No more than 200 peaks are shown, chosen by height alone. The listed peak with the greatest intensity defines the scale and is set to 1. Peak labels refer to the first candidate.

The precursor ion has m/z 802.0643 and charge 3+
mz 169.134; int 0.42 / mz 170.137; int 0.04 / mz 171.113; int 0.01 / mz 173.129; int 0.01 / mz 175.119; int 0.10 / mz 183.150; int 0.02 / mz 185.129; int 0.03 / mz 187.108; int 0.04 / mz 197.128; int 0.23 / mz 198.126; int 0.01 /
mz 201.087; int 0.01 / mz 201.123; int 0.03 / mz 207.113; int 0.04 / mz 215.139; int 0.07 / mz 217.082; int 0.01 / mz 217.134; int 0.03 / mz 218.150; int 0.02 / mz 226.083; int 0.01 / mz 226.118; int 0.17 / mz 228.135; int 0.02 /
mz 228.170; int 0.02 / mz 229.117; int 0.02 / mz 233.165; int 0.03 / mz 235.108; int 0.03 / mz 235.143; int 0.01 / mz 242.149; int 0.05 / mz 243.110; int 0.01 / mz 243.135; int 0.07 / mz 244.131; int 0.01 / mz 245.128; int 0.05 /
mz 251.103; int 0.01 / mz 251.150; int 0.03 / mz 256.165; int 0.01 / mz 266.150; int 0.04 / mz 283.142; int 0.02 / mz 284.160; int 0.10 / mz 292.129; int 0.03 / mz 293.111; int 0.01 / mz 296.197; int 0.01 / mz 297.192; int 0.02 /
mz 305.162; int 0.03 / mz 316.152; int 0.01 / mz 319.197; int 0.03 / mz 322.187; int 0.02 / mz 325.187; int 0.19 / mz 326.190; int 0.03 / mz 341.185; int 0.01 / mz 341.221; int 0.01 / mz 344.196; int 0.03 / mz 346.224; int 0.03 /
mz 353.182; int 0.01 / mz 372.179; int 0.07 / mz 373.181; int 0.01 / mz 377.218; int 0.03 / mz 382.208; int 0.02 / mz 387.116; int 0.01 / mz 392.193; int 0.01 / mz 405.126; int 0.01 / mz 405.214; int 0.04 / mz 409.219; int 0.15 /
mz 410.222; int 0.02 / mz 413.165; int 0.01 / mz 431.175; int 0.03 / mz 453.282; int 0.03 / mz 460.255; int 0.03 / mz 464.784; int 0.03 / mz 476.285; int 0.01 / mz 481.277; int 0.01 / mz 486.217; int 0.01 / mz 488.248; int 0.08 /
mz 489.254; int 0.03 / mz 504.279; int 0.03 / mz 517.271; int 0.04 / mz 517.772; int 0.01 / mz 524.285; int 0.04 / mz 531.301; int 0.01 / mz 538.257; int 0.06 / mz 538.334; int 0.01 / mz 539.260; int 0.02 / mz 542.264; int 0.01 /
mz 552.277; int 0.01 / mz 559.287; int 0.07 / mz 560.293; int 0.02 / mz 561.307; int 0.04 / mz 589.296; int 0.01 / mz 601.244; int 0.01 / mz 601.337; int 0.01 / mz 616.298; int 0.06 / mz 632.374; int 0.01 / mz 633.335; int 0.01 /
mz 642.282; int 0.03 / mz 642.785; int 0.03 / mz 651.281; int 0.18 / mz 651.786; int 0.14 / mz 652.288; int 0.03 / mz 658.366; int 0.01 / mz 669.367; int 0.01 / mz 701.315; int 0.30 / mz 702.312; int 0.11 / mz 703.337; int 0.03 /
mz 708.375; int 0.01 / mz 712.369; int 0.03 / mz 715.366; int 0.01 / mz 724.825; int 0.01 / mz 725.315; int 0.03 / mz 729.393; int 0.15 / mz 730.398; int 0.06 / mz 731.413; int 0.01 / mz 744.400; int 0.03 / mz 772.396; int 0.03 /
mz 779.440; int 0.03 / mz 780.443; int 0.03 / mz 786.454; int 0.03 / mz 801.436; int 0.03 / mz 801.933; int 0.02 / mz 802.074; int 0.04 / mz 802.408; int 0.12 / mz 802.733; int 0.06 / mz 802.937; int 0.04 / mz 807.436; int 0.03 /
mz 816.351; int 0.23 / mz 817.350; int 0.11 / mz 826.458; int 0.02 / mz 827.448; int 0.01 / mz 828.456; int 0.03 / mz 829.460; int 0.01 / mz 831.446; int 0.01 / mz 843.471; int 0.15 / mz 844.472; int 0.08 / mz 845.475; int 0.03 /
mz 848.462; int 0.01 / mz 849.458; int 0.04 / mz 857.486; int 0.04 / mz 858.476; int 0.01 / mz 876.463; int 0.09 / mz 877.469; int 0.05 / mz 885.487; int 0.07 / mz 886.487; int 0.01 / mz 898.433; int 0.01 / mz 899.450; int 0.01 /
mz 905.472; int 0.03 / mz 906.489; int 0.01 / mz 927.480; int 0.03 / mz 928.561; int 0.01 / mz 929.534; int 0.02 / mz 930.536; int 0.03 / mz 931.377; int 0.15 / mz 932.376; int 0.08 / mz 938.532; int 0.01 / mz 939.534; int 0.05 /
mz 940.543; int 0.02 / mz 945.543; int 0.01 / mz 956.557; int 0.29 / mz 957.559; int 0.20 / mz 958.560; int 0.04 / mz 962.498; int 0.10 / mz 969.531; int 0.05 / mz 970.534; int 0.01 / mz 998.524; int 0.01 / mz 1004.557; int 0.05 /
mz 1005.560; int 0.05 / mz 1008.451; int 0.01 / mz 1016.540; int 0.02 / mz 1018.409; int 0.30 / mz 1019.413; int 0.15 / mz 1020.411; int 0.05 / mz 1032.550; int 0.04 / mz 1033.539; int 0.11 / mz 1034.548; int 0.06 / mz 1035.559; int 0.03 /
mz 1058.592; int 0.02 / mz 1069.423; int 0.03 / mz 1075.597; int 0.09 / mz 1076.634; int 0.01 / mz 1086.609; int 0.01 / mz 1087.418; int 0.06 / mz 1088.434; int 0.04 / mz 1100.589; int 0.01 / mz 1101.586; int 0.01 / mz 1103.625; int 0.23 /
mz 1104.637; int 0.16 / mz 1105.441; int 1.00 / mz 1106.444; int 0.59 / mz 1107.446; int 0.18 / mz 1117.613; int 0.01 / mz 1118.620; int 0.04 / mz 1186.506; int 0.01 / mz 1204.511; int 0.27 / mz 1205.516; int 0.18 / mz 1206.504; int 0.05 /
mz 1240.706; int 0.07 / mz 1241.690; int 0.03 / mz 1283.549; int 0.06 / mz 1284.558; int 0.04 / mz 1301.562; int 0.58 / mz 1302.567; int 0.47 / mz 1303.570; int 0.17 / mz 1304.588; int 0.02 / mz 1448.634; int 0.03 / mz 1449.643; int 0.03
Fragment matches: y1 (175.119), y2 (322.187), y3 (409.219), y4 (538.257), y6 (816.351), y7 (931.377), y8 (1018.409), y9 (1105.441), y10 (1204.511), y11 (1301.562), y11^2 (651.281), y12 (1448.634), y12^2 (724.825), b2 (228.170), b4 (453.282), b7 (786.454), b8 (843.471), b9 (956.557), b10 (1103.625), y2-NH3 (305.162), y3-NH3 (392.193), y10-H2O (1186.506), y11-H2O (1283.549), y11-H2O^2 (642.282), b9-NH3 (939.534), a9 (928.561), internal-PV-CO (169.134), internal-GL (171.113), internal-VS (187.108), internal-PV (197.128), internal-YA-CO (207.113), internal-ES (217.082), internal-FP-CO (217.134), internal-PQ (226.118), internal-QV (228.135), internal-YA (235.108), internal-AGL (242.149), internal-FP (245.128), internal-PVS-H2O (266.150), internal-PVS (284.160), internal-YAG (292.129), internal-YE (293.111), internal-PQV (325.187), internal-FPV (344.196), internal-SSDD (405.126), internal-YAGL (405.214), internal-PVSSD (486.217), internal-PQVY (488.248), internal-PQVYA (559.287), internal-PVSSDD (601.244), internal-PV-CO M+1 (170.137), internal-PQV M+1 (326.190), y3 M+1 (410.222), internal-PQVY M+1 (489.254), y4 M+1 (539.260), internal-PQVYA M+1 (560.293), y11-H2O^2 M+1 (642.785), y11^2 M+1 (651.786), y11^2 M+2 (652.288), y6 M+1 (817.350), b8 M+1 (844.472), b8 M+2 (845.475), y7 M+1 (932.376), b9-NH3 M+1 (940.543), b9 M+1 (957.559), b9 M+2 (958.560), y8 M+1 (1019.413), y8 M+2 (1020.411), b10 M+1 (1104.637), y9 M+1 (1106.444), y9 M+2 (1107.446), y10 M+1 (1205.516), y11-H2O M+1 (1284.558), y11 M+1 (1302.567), y11 M+2 (1303.570), y12 M+1 (1449.643)
Top candidate: VKPQVYAGLFPVSSDDYESFR - 99%
Modifications: none; Elemental formula: C111H162N26O34; Calculated monoisotopic mass: 2403.1747 Da; Share of listed intensity explained: 68%; Order taken from the database: V1-K2, P3-Q4, V5-A7, D16-Y17

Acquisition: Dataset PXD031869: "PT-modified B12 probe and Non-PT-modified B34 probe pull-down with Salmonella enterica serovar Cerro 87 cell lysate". Sample species: Salmonella enterica subsp. enterica serovar Cerro. The sample: strain: Cerro 87; material: cell lysate pull-down; medium: LB; treatment: PT-modified DNA probe B12 pull-down. Digestion protease: trypsin. Note that the instrument was Q Exactive.